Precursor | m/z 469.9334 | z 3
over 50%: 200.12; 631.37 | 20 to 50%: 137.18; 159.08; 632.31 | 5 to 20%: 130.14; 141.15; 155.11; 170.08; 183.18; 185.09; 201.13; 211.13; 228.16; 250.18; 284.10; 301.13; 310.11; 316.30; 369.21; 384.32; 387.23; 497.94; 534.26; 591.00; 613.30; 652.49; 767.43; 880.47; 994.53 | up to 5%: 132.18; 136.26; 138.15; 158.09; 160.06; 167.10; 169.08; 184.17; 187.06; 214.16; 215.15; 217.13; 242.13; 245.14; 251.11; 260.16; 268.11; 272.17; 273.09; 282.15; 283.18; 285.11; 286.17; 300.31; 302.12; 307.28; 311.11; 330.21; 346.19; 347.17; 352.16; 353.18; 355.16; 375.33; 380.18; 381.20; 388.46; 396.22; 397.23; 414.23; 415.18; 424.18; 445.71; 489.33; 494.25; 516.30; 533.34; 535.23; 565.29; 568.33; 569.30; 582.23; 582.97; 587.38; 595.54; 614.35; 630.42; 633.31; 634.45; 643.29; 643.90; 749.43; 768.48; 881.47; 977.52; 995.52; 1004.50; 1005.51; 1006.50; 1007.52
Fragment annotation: 185.09 = y1+ +R(+10), 286.17 = y2+ +T, 387.23 = y3+ +T, 534.26 = y4+ +F, 631.37 = y5+ +P, 767.43 = y6+ +K(+8), 384.32 = y6++, 880.47 = y7+ +L, 994.53 = y8+ +N, 497.94 = y8++, 228.16 = b2+ +NL, 414.23 = b3+ +W, 369.21 = y3-H2O+, 516.30 = y4-H2O+, 211.13 = b2-NH3+, 396.22 = b3-H2O+, 200.12 = a2+, 159.08 = immonium W, 415.18 = b3+ 13C, 535.23 = y4+ 13C, 632.31 = y5+ 13C, 768.48 = y6+ 13C, 881.47 = y7+ 13C, 995.52 = y8+ 13C
Proposed sequence: NLWNLK(+8)PFTTR(+10)
Estimated confidence: 0.99
Formula: C53[13C]12H100N12[15N]6O16; Cleavages seen: 9 of 10; Protein: Signal transducer and activator of transcription 5A (STAT5A, P42229); Residues: 639-649; Species: Homo sapiens; Order not shown by the fragments: N1-L2

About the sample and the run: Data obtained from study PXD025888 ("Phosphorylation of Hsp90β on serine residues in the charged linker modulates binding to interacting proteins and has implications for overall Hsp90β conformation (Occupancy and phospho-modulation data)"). Origin (species): Homo sapiens. The instrument in this experiment was Orbitrap Fusion. Low-resolution MS/MS; allow 0.5 m/z on fragment masses.